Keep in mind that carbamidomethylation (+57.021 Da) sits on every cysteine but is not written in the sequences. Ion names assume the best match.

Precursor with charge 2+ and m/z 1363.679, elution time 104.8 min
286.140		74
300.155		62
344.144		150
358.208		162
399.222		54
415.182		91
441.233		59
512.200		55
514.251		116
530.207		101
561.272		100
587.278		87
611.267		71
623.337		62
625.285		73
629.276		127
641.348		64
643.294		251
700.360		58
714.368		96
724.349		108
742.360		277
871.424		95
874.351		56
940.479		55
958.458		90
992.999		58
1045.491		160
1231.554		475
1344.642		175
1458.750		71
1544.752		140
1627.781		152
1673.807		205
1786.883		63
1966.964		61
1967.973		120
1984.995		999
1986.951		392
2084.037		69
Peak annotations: 358.208 [y(3) +PNK] | 587.278 [y(5) +ND] | 700.360 [y(6) +L] | 871.424 [y(8) +GN] | 958.458 [y(9) +S] | 1045.491 [y(10) +S] | 1231.554 [y(12) +GE] | 1344.642 [y(13) +I] | 1544.752 [y(15) +SL] | 1673.807 [y(16) +E] | 1786.883 [y(17) +I] | 1984.995 [y(19) +PT] | 992.999 [y(19)(2+)] | 2084.037 [y(20) +V] | 344.144 [b(3) +LDD] | 514.251 [b(5) +LG] | 643.294 [b(6) +E] | 742.360 [b(7) +V] | 1966.964 [y(19)-18] | 1967.973 [y(19)-17] | 625.285 [b(6)-18] | 724.349 [b(7)-18] | 714.368 [a(7)] | 286.140 [internal DLG] | 300.155 [internal LGE] | 399.222 [internal LGEV] | 415.182 [internal DLGE] | 441.233 [internal PTIE] | 641.348 [internal PTIESL]
Call: LDDLGEVPTIESLIGESSGNLNDPNK
Est. probability: 99%
Formula: C115H188N30O46; Calculated mass: 2725.3294 Da; Backbone bonds with an ion: 15 of 25; From protein: Ras GTPase-activating-like protein IQGAP1 (IQGAP1, P46940); Location: 1328-1353; Observed mass: 2725.343 Da

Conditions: The sample is from Homo sapiens. The fragments were produced by HCD.